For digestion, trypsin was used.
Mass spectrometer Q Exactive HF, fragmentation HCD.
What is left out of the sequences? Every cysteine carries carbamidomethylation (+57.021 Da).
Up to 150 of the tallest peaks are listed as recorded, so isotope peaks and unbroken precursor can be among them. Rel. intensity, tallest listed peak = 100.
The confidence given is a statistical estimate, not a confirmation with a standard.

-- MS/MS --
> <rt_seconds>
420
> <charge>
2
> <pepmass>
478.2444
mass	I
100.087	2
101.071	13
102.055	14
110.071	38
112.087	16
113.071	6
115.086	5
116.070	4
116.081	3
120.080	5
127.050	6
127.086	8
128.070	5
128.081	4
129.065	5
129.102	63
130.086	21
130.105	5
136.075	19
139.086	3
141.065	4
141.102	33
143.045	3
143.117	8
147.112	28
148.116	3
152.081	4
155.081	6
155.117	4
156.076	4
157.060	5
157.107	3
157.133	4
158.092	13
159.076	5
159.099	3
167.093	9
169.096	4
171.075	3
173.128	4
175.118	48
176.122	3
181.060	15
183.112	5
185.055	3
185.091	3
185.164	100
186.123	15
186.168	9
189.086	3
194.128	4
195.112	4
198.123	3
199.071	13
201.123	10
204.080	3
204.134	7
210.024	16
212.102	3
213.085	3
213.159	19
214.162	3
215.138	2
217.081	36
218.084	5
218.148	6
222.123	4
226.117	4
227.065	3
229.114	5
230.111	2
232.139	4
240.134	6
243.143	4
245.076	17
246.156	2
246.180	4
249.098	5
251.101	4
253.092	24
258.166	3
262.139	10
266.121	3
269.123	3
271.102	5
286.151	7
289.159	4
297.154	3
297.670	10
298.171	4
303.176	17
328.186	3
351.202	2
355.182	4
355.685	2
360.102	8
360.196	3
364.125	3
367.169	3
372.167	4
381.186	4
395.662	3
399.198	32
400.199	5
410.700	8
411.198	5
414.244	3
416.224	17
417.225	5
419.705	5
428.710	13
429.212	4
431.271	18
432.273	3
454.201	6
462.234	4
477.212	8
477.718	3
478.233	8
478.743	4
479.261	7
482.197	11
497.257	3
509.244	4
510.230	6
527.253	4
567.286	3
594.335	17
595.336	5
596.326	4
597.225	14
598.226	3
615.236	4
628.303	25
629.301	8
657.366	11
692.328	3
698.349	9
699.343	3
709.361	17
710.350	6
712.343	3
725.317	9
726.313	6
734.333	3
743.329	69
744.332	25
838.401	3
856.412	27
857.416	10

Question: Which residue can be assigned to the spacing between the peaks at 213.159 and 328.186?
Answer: Spacing 115.027 -> aspartate (D), residue mass 115.027.

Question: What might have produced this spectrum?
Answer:
* VLDTQHDK (high, 99%)

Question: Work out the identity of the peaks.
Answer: [(101.071, "immonium Q"), (110.071, "immonium H"), (129.102, "y1-H2O"), (130.086, "y1-NH3"), (130.105, "y1-H2O M+1"), (147.112, "y1"), (148.116, "y1 M+1"), (185.164, "a2"), (186.168, "a2 M+1"), (213.159, "b2"), (214.162, "b2 M+1"), (262.139, "y2"), (328.186, "b3"), (367.169, "int(TQH)"), (372.167, "y6^2"), (381.186, "y3-H2O"), (399.198, "y3"), (400.199, "y3 M+1"), (419.705, "y7-H2O^2"), (428.710, "y7^2"), (429.212, "y7^2 M+1"), (482.197, "int(DTQH)"), (509.244, "y4-H2O"), (510.230, "y4-NH3"), (527.253, "y4"), (628.303, "y5"), (629.301, "y5 M+1"), (725.317, "y6-H2O"), (743.329, "y6"), (744.332, "y6 M+1"), (838.401, "y7-H2O"), (856.412, "y7"), (857.416, "y7 M+1")]

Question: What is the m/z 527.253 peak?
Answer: The annotation at m/z 527.253 is y4, which stands for the last 4 residues (QHDK), charge 1+.

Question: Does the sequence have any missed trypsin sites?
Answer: Zero.

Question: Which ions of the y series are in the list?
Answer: y1, y2, y3, y4, y5, y6 and y7.

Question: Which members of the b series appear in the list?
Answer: b2 and b3.